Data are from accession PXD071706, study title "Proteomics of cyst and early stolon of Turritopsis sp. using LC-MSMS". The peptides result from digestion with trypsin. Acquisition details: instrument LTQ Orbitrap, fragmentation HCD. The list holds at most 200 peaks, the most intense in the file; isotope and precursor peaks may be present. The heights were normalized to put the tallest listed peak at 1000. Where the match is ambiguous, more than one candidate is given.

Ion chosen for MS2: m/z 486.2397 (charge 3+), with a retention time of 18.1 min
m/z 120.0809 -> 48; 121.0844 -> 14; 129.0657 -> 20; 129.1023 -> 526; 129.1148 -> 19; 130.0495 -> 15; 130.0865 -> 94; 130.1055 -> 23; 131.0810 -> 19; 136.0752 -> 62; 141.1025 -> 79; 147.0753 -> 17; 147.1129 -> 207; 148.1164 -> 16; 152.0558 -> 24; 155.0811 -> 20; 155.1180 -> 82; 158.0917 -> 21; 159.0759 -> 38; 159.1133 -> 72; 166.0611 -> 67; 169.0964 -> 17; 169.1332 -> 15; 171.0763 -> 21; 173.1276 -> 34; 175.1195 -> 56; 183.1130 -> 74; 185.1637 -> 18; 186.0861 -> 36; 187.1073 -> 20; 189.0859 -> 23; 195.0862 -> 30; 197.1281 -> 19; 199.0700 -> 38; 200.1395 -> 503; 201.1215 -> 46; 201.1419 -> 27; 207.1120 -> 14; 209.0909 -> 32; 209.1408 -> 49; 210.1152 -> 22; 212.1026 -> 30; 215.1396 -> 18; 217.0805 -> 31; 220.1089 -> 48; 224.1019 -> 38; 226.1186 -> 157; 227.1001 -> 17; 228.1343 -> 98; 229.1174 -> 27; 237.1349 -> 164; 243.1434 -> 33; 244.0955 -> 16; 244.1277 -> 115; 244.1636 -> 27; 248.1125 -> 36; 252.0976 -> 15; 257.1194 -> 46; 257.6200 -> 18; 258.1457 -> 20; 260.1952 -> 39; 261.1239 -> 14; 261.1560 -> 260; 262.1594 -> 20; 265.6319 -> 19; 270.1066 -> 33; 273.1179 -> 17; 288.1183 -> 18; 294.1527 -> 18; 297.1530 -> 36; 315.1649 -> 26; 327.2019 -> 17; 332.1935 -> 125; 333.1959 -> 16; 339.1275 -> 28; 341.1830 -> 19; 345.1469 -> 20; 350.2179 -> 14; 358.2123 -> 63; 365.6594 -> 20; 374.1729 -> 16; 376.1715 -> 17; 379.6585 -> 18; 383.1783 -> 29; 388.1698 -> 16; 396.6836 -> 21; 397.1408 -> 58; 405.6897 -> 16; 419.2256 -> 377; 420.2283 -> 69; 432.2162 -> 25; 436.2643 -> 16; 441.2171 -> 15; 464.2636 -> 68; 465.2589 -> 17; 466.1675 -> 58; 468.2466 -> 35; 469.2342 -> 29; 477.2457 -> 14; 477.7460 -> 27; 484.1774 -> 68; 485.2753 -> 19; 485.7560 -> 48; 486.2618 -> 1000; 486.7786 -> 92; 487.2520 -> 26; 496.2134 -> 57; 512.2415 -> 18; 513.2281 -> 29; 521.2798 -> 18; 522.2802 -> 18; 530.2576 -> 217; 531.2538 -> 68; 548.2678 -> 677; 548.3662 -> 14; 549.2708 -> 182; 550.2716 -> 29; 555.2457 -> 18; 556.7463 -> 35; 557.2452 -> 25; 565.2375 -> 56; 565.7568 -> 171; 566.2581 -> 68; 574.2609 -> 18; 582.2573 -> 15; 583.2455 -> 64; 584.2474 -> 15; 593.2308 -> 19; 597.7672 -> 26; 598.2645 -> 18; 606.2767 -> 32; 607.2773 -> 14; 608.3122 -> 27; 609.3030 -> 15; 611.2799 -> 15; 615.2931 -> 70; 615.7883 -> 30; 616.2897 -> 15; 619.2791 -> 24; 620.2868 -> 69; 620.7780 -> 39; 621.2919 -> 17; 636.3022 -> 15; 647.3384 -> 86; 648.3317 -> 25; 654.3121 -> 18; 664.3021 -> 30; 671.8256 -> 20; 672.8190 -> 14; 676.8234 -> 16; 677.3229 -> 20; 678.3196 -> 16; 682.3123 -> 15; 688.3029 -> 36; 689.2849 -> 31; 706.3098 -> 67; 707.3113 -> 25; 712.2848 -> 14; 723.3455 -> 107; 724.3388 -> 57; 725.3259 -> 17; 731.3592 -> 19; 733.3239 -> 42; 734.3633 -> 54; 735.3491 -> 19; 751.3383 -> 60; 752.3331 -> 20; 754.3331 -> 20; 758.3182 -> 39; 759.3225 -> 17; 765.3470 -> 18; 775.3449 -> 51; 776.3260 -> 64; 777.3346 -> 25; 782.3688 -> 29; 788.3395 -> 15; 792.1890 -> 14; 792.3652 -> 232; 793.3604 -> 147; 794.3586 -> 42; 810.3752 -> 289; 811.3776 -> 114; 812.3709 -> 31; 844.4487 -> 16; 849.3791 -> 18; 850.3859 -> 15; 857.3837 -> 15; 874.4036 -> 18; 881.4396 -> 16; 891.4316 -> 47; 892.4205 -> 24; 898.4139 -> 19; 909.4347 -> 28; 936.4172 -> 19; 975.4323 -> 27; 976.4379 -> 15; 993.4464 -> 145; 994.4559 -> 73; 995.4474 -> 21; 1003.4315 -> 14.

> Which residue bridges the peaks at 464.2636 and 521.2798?
The step is 57.0162; glycine (G) has residue mass 57.0215 and matches it.

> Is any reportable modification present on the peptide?
The answer is no.

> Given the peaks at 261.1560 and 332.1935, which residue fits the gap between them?
The peaks are 71.0375 apart, matching alanine (A) with residue mass 71.0371.

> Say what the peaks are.
129.1023 = y1-H2O; 130.0865 = y1-NH3; 131.0810 = y2++; 147.1129 = y1; 148.1164 = y1 isotope; 158.0917 = internal AN-CO; 159.0759 = internal SA; 159.1133 = internal SV-CO; 169.0964 = internal SV-H2O; 186.0861 = internal AN; 187.1073 = internal SV; 189.0859 = internal ES-CO; 195.0862 = internal HG; 199.0700 = internal ES-H2O; 200.1395 = a2; 201.1215 = internal VE-CO; 201.1419 = a2 isotope; 209.1408 = internal VH-CO; 210.1152 = y4++; 217.0805 = internal ES; 228.1343 = b2; 229.1174 = internal VE; 237.1349 = internal VH; 243.1434 = y2-H2O; 244.1277 = y2-NH3; 261.1560 = y2; 262.1594 = y2 isotope; 265.6319 = y5-H2O++; 270.1066 = internal ESA-H2O; 273.1179 = internal SAN; 288.1183 = internal ESA; 315.1649 = y3-NH3; 327.2019 = b3; 332.1935 = y3; 333.1959 = y3 isotope; 350.2179 = internal IVH; 396.6836 = b8-H2O++; 405.6897 = b8++; 419.2256 = y4; 420.2283 = y4 isotope; 436.2643 = a4; 464.2636 = b4; 521.2798 = b5; 530.2576 = y5-H2O; 548.2678 = y5; 549.2708 = y5 isotope; 550.2716 = y5 2nd isotope; 556.7463 = y11-H2O++; 557.2452 = y11-H2O++ isotope; 565.7568 = y11++; 566.2581 = y11++ isotope; 608.3122 = b6; 615.2931 = y12++; 647.3384 = y6; 671.8256 = y13++; 706.3098 = b7-NH3; 707.3113 = b7-NH3 isotope; 723.3455 = b7; 734.3633 = y7; 792.3652 = b8-H2O; 810.3752 = b8; 811.3776 = b8 isotope; 891.4316 = b9-H2O; 892.4205 = b9-NH3; 909.4347 = b9; 936.4172 = y9; 975.4323 = y10-H2O; 976.4379 = y10-H2O isotope; 993.4464 = y10; 994.4559 = y10 isotope

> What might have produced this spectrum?
NIVHGSDSVESANK
Estimated confidence: 0.99

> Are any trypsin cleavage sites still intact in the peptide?
None were missed.

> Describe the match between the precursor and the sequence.
Using the theoretical m/z of 486.2391, one obtains an error of +1.3 ppm.

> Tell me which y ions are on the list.
y1, y2, y3, y4, y5, y6, y7, y9, y10, y11, y12 and y13.

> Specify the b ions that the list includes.
b2, b3, b4, b5, b6, b7, b8 and b9.